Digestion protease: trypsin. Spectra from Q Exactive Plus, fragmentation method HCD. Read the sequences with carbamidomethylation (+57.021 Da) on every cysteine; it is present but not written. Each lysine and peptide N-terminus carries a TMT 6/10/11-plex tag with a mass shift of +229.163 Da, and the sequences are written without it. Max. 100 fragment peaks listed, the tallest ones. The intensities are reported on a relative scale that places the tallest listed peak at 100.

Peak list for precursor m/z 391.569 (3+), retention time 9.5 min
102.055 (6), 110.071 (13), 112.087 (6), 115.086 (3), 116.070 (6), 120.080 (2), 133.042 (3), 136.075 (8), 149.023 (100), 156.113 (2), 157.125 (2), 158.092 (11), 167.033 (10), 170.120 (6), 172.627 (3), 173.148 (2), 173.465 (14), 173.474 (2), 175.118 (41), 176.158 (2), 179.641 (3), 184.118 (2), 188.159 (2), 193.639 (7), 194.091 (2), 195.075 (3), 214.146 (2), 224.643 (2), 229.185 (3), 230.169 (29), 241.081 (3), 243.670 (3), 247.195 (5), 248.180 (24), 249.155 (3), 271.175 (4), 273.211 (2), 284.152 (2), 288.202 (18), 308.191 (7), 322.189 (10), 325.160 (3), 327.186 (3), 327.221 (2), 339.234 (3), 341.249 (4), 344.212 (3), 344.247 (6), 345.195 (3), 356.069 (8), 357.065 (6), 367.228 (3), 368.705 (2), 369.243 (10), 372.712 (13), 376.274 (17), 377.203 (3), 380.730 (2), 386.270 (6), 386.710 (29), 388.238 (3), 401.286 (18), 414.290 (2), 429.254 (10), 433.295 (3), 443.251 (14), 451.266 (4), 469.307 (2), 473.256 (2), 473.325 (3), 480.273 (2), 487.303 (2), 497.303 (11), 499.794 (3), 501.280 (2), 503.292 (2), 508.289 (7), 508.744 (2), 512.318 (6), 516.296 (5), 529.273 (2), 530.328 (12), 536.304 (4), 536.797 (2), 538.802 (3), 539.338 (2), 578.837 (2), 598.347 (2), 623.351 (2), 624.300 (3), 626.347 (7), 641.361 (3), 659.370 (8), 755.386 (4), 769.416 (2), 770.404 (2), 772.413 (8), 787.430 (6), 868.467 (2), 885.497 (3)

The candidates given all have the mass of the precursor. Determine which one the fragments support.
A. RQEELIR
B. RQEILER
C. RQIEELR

Selected: A, RQEELIR. Counting the matched b and y ions gives 14 for A, 8 for B and 9 for C.

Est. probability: 99%
Ion assignments:
y1	175.12
y2	288.20
y3	401.29
y4	530.33
y5	659.37
y6	787.43
b1	386.27
b1++	193.64
b3++	322.19
b4	772.41
b4++	386.71
b5	885.50
b5++	443.25
b6++	499.79
y1-NH3	158.09
y2-NH3	271.18
y4-H2O	512.32
y5-H2O	641.36
y6-H2O	769.42
y6-NH3	770.40
b2-NH3	497.30
b2-NH3++	249.16
b3-NH3	626.35
b4-NH3	755.39
b5-NH3	868.47
immonium E	102.06
immonium R-NH3	112.09
tag ion	230.17